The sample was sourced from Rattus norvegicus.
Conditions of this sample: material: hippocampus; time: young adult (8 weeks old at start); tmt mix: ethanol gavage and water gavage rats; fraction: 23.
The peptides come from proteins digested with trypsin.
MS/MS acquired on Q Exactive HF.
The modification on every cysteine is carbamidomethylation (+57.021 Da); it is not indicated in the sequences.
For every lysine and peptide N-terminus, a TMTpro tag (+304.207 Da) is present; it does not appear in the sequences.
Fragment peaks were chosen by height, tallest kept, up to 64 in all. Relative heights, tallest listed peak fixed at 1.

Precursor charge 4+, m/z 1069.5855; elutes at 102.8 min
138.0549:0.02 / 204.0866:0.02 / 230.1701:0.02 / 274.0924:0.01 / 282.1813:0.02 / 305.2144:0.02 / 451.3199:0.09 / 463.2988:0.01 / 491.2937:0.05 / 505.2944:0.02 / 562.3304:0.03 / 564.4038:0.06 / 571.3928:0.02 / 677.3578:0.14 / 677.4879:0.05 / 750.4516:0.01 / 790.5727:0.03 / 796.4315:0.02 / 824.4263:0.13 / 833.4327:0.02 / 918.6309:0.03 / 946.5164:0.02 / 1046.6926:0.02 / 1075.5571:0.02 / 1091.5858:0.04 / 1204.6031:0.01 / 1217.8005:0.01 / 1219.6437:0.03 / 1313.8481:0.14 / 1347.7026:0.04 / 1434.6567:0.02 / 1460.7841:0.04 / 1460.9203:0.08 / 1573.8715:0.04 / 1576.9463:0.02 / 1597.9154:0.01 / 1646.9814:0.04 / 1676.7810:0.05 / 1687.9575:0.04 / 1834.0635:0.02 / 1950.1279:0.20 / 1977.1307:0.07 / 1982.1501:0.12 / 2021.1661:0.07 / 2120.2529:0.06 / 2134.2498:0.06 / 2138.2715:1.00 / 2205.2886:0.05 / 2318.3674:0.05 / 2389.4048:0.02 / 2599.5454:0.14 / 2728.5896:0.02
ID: EAPSGSLEEDDLEPLALALAPALAPAPAPRPPQDLIGLR
Reliability: probable
Runners-up: none close
Mods: only the fixed ones
Calculated monoisotopic mass: 4274.3123 Da
Matched intensity: 25%
Bonds covered: 16 of 38
Protein match: Symplekin scaffold protein (Sympk, A0A0G2K1E5)
Location: 1228-1266
Observed mass: 4274.313 Da
Residues the ladder does not order: E1-A2, P3-S6, P14-L15, P21-A24, P25-D34, L35-R39
Fragment assignments:
- 1950.13: y19
- 2599.55: y26
- 2021.17: y20
- 2134.25: y21
- 2205.29: y22
- 1676.78: b13
- 2318.37: y23
- 1434.66: b11
- 2728.59: y27
- 2389.40: y24
- 282.18: int PLA
- 1075.56: b8
- 571.39: y5
- 505.29: b2
- 305.21: whole tag
- 833.43: b6
- 946.52: b7
- 1597.92: y15
- 1204.60: b9